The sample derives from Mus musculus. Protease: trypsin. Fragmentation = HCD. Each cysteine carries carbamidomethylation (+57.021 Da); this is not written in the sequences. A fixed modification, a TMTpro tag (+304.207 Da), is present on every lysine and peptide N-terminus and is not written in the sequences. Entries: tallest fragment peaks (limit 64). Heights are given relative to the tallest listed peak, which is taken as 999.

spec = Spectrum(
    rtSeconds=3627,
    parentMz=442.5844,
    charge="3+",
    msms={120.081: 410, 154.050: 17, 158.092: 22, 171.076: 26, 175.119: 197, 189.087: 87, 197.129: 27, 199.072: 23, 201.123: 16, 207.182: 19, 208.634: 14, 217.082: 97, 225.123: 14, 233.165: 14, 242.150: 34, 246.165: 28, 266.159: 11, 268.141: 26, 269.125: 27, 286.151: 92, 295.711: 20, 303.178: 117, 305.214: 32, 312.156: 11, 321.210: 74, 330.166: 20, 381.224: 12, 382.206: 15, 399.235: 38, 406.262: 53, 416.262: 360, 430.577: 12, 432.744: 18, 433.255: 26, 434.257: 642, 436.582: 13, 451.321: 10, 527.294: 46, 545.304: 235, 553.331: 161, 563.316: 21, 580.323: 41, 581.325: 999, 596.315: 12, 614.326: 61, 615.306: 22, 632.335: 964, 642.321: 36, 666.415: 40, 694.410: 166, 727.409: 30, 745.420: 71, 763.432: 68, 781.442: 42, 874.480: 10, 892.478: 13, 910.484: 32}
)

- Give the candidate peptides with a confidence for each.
  1) EFLSELQR | 0.99

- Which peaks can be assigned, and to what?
  b2 (581.325), y5 (632.335), b1 (434.257), immonium F (120.081), y3 (416.262), y4 (545.304), y1 (175.119), b3 (694.410), a2 (553.331), y2 (303.178), internal SE (217.082), y2-NH3 (286.151), internal SE-CO (189.087), y6 (745.420), b4-H2O (763.432), y5-H2O (614.326), a1 (406.262), y4-H2O (527.294), b4 (781.442), a3 (666.415), y3-NH3 (399.235), internal LQ (242.150), b5 (910.484), intact tag (305.214), y6-H2O (727.409), internal SE-H2O (199.072), y5-NH3 (615.306), y1-NH3 (158.092), b2-H2O (563.316), internal LSE (330.166), internal LS (201.123), y3++ (208.634), parent-H2O+++ (436.582), internal LSE-H2O (312.156), y7-H2O (874.480)

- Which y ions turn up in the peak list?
  y1, y2, y3, y4, y5 and y6.

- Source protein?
  Septin-8 (Septin8, Q8CHH9), residues 332 to 339.